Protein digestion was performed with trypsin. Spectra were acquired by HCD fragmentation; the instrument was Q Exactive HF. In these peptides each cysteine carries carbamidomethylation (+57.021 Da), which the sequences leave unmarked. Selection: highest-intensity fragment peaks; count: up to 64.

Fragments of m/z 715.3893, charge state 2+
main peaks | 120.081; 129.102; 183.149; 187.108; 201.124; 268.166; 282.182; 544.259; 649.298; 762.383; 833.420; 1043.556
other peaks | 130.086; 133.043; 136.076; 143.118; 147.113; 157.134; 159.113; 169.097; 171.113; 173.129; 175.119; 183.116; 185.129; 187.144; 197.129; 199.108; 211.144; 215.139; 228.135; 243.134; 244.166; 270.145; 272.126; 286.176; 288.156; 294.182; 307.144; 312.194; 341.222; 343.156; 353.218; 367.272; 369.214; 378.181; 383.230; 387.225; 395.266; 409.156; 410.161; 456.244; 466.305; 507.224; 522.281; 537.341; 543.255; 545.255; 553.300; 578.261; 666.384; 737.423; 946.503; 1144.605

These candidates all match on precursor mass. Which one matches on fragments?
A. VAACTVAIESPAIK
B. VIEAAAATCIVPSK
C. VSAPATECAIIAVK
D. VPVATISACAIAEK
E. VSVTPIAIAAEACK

E

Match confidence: secure
Peak annotations: y1 +K 147.113 | y2 +C 307.144 | y3 +A 378.181 | y4 +E 507.224 | y5 +A 578.261 | y6 +A 649.298 | y7 +I 762.383 | y8 +A 833.420 | y9 +I 946.503 | y10 +P 1043.556 | y10++ 522.281 | y11 +T 1144.605 | b2 +VS 187.108 | b3 +V 286.176 | b4 +T 387.225 | y1-H2O 129.102 | y1-NH3 130.086 | b2-H2O 169.097 | b3-H2O 268.166 | b4-H2O 369.214 | a2 159.113 | internal IA-CO 157.134 | internal TP-CO 171.113 | internal VT-CO 173.129 | internal PI-CO 183.149 | internal IA 185.129 | internal TP 199.108 | internal VT 201.124 | internal PI 211.144 | internal SVT-H2O 270.145 | internal AAE 272.126 | internal PIA 282.182 | internal SVT 288.156 | internal TPI-H2O 294.182 | internal TPI 312.194 | internal TPIA 383.230 | internal PIAI 395.266 | internal PIAIA 466.305 | internal PIAIAA 537.341 | imm(C(cam)) 133.043